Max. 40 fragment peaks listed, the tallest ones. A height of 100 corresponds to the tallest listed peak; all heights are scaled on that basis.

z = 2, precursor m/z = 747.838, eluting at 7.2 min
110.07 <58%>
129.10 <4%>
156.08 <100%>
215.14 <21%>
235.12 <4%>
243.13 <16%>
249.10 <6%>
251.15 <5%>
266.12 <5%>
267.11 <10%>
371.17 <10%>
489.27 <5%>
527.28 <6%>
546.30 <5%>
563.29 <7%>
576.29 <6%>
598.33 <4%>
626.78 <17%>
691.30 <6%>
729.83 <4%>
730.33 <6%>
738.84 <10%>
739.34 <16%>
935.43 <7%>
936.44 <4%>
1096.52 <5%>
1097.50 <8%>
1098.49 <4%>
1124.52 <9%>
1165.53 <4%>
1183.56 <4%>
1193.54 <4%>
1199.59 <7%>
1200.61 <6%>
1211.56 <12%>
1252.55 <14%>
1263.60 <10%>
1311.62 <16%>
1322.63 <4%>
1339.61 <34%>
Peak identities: y1 (156.08), imm H (110.07), b12 (1339.61), a2 (215.14), y11²⁺ (626.78), b2 (243.13), a12 (1311.62), precursor-NH3²⁺ (739.34), y11 (1252.55), b11 (1211.56), precursor-H2O²⁺ (738.84), y2-NH3 (267.11), y3 (371.17), b10 (1124.52), y8 (935.43), y12²⁺ (691.30), y2-H2O (266.12), a10 (1096.52), a11 (1183.56), b11-H2O (1193.54), y10 (1165.53)
Best candidate: LESTESRSSFSQH [high, 90%]
Chemical formula: C61H95N19O25
Calculated monoisotopic mass: 1493.6746 Da
Matched intensity: 78%
Taxon: Homo sapiens
Precursor neutral mass: 1493.661 Da

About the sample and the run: The biological source of the sample is Homo sapiens. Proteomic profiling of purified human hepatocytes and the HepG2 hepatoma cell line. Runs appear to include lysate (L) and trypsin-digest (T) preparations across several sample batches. Conditions of this sample: method: Q Exactive, LC-MS/MS. Fragmentation was carried out by HCD.